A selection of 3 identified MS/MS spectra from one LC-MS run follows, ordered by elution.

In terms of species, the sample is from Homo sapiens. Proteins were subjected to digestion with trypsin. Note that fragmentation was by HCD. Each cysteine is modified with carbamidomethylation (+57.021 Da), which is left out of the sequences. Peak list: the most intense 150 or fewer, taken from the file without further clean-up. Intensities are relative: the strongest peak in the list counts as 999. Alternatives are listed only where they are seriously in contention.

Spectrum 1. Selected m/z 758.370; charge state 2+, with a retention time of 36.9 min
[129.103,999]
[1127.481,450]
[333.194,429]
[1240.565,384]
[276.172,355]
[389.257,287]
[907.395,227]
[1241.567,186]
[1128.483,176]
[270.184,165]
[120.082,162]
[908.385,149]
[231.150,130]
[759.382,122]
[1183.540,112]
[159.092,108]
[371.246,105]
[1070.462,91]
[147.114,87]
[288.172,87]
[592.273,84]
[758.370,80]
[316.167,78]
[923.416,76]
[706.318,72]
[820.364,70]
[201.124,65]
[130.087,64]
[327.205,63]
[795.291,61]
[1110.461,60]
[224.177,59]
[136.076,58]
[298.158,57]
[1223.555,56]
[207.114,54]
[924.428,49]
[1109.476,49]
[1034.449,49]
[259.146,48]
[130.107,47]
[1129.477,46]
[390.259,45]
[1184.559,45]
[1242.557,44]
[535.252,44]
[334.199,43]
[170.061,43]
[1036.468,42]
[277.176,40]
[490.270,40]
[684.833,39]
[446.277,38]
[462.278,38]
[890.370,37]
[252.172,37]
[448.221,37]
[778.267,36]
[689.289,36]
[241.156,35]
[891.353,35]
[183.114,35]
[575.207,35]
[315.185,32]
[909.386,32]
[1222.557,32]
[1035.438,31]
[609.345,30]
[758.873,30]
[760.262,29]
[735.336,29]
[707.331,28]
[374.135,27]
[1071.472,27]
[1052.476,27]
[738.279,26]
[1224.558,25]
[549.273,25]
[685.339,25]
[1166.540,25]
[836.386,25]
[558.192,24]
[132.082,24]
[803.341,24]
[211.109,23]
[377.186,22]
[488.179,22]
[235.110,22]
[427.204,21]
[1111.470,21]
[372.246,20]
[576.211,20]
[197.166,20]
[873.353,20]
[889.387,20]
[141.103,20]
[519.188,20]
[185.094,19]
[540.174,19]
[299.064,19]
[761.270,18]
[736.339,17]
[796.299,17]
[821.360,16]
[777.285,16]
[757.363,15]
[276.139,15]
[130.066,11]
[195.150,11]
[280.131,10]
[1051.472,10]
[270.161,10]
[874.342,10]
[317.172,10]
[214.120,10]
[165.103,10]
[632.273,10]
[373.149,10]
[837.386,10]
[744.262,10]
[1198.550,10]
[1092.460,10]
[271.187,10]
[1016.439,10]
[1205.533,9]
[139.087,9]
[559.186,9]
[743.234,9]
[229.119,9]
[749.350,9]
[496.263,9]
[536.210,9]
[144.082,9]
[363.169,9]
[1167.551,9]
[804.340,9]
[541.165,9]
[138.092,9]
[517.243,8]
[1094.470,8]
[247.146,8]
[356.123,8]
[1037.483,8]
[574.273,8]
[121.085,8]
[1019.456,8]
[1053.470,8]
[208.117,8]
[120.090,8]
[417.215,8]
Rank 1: FKIGYSNNGSDWK
Estimated probability: 0.99
Competing matches: nothing close
Monoisotopic mass: 1514.7154 Da | Protein match: Neuropilin-1 (NRP1, O14786) | Location: 515-527 | Organism: Homo sapiens | Order not shown by the fragments: none
Peak assignments:
- immonium F, 120.082
- immonium F isotope, 121.085
- y1-H2O, 129.103
- y1-NH3, 130.087
- y1-H2O isotope, 130.107
- immonium Y, 136.076
- y1, 147.114
- immonium W, 159.092
- b2-NH3, 259.146
- b2, 276.172
- b2 isotope, 277.176
- y2-H2O, 315.185
- y2-NH3, 316.167
- y2-NH3 isotope, 317.172
- y2, 333.194
- y2 isotope, 334.199
- b3-H2O, 371.246
- b3-H2O isotope, 372.246
- SNNG internal, 373.149
- NGSD internal, 374.135
- b3, 389.257
- b3 isotope, 390.259
- b4, 446.277
- y3, 448.221
- y4-H2O, 517.243
- y4, 535.252
- y5, 592.273
- b5, 609.345
- y12^2+, 684.833
- y12^2+ isotope, 685.339
- y6-NH3, 689.289
- y6, 706.318
- p^2+, 758.370
- p^2+ isotope, 758.873
- y7-NH3, 803.341
- y7-NH3 isotope, 804.340
- y7, 820.364
- y8-H2O, 889.387
- y8-NH3, 890.370
- y8, 907.395
- y9, 1070.462
- y9 isotope, 1071.472
- y10-H2O, 1109.476
- y10-NH3, 1110.461
- y10-NH3 isotope, 1111.470
- y10, 1127.481
- y10 isotope, 1128.483
- y10 2nd isotope, 1129.477
- b11, 1183.540
- y11-H2O, 1222.557
- y11, 1240.565
- y11 isotope, 1241.567

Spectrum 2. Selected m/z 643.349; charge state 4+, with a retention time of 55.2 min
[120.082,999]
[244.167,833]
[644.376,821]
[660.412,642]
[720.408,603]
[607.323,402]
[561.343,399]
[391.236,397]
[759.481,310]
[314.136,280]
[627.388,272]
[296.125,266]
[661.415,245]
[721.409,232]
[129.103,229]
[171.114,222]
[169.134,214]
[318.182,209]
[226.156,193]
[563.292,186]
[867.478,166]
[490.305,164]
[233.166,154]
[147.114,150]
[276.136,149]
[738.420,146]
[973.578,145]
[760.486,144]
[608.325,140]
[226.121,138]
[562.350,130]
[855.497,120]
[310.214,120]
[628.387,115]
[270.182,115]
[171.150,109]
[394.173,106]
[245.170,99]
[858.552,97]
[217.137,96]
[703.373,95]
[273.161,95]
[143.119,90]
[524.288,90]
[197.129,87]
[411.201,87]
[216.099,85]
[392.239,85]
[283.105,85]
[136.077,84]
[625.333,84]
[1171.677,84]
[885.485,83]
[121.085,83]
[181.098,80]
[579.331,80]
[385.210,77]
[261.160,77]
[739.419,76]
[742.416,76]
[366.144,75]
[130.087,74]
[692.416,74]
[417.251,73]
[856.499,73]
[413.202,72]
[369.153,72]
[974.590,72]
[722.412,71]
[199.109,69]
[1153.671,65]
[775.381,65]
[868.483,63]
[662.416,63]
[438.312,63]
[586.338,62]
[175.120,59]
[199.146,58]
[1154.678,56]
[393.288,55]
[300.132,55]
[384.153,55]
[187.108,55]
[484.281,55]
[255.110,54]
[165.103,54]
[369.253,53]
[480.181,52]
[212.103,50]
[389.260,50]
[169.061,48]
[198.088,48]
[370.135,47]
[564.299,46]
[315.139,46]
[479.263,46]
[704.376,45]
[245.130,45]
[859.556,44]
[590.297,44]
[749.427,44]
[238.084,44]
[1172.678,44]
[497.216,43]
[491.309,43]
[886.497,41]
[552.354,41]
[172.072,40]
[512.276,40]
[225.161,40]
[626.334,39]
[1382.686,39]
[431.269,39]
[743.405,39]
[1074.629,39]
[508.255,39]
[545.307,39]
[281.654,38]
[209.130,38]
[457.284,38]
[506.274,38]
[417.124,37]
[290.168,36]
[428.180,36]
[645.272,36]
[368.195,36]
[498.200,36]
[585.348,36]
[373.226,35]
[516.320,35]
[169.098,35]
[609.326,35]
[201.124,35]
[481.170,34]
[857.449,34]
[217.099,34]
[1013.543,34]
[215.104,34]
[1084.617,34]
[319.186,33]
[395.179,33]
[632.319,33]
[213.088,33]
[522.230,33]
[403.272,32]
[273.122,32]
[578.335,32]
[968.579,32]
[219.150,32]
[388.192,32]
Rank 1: EGNKPVLFQGNTNPTDVVVAVFPK
Estimated probability: 0.99
Competing matches: nothing close
Monoisotopic mass: 2569.3540 Da | Protein match: Neuropilin-1 (NRP1, O14786) | Location: 374-397 | Organism: Homo sapiens | Order not shown by the fragments: E1-V6, G10-N13
Peak assignments:
- immonium F, 120.082
- immonium F isotope, 121.085
- y1-H2O, 129.103
- y1-NH3, 130.087
- VA-CO internal, 143.119
- y1, 147.114
- b2-H2O, 169.061
- PV-CO internal, 169.134
- VA internal, 171.114
- VV-CO internal, 171.150
- GN internal, 172.072
- PT-H2O internal, 181.098
- DV-CO internal, 187.108
- PV internal, 197.129
- NT-H2O internal, 198.088
- PT internal, 199.109
- VV internal, 199.146
- NP internal, 212.103
- DV internal, 215.104
- NT internal, 216.099
- FP-CO internal, 217.137
- y2-H2O, 226.156
- LF-CO internal, 233.166
- y2, 244.167
- FP internal, 245.130
- y2 isotope, 245.170
- LF internal, 261.160
- VVA internal, 270.182
- a3, 273.122
- FQ internal, 276.136
- b3-H2O, 283.105
- PTD-H2O internal, 296.125
- QGN internal, 300.132
- PVL internal, 310.214
- PTD internal, 314.136
- PTD internal isotope, 315.139
- AVF internal, 318.182
- AVF internal isotope, 319.186
- VVVA internal, 369.253
- y3-H2O, 373.226
- y3, 391.236
- y3 isotope, 392.239
- b4-H2O, 411.201
- PTDV internal, 413.202
- VAVF internal, 417.251
- NPTD internal, 428.180
- KPVL internal, 438.312
- PVLF internal, 457.284
- y4, 490.305
- y4 isotope, 491.309
- b5-H2O, 508.255
- PTDVV internal, 512.276
- y5, 561.343
- y5 isotope, 562.350
- y11^2+, 586.338
- b6-H2O, 607.323
- b6-H2O isotope, 608.325
- b6-H2O 2nd isotope, 609.326
- b6, 625.333
- b6 isotope, 626.334
- y6, 660.412
- y6 isotope, 661.415
- y6 2nd isotope, 662.416
- b7-H2O, 720.408
- b7-H2O isotope, 721.409
- b7-H2O 2nd isotope, 722.412
- b7, 738.420
- b7 isotope, 739.419
- y7, 759.481
- y7 isotope, 760.486
- y8, 858.552
- y8 isotope, 859.556
- b8-H2O, 867.478
- b8-H2O isotope, 868.483
- b8, 885.485
- y9, 973.578
- y9 isotope, 974.590
- b9, 1013.543
- y10, 1074.629
- y11-H2O, 1153.671
- y11-H2O isotope, 1154.678
- y11, 1171.677
- y11 isotope, 1172.678
- b13-NH3, 1382.686

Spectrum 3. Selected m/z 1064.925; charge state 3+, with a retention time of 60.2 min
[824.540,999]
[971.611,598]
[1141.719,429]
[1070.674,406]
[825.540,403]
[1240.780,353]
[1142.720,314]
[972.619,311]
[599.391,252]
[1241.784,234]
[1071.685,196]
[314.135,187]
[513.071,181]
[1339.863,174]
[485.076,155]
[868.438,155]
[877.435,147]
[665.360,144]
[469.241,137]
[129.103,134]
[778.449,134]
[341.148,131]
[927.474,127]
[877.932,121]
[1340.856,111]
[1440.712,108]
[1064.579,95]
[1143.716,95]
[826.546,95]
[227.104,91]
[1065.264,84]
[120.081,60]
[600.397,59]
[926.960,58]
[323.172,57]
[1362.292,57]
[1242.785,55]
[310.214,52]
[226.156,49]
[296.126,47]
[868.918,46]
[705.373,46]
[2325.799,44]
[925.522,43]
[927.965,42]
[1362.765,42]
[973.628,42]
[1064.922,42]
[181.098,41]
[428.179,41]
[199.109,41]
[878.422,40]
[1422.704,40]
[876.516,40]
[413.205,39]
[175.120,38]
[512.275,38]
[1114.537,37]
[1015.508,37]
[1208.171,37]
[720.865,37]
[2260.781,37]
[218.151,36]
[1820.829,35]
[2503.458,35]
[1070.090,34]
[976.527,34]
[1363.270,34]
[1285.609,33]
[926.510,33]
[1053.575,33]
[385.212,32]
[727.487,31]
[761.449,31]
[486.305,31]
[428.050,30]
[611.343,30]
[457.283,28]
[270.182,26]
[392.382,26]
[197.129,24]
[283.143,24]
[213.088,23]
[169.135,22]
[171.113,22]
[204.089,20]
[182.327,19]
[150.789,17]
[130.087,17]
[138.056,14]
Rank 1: [+42.0106]-EGNKPVLFQGNTNPTDVVVAVFPKPLITR
Estimated probability: 0.90
Competing matches: nothing close
Monoisotopic mass: 3191.7343 Da | Protein match: Neuropilin-1 (NRP1, O14786) | Location: 374-402 | Organism: Homo sapiens | Order not shown by the fragments: E1-N13, P14-V17, P25-T28
Peak assignments:
- immonium F, 120.081
- PV-CO internal, 169.135
- VA internal, 171.113
- y1, 175.120
- PT-H2O internal, 181.098
- PV internal, 197.129
- PT internal, 199.109
- KP internal, 226.156
- b4-H2O^2+, 227.104
- VVA internal, 270.182
- PTD-H2O internal, 296.126
- PVL internal, 310.214
- PTD internal, 314.135
- PTDV internal, 413.205
- NPTD internal, 428.179
- PVLF internal, 457.283
- y8^2+, 486.305
- PTDVV internal, 512.275
- y5, 599.391
- y5 isotope, 600.397
- PTDVVV internal, 611.343
- y6, 727.487
- y7, 824.540
- y7 isotope, 825.540
- y7 2nd isotope, 826.546
- b16-H2O^2+, 868.918
- y16^2+, 876.516
- b17^2+, 927.474
- y8, 971.611
- y8 isotope, 972.619
- y8 2nd isotope, 973.628
- p^3+, 1064.922
- p^3+ isotope, 1065.264
- y9, 1070.674
- y9 isotope, 1071.685
- y10, 1141.719
- y10 isotope, 1142.720
- y10 2nd isotope, 1143.716
- y11, 1240.780
- y11 isotope, 1241.784
- y11 2nd isotope, 1242.785
- y12, 1339.863
- y12 isotope, 1340.856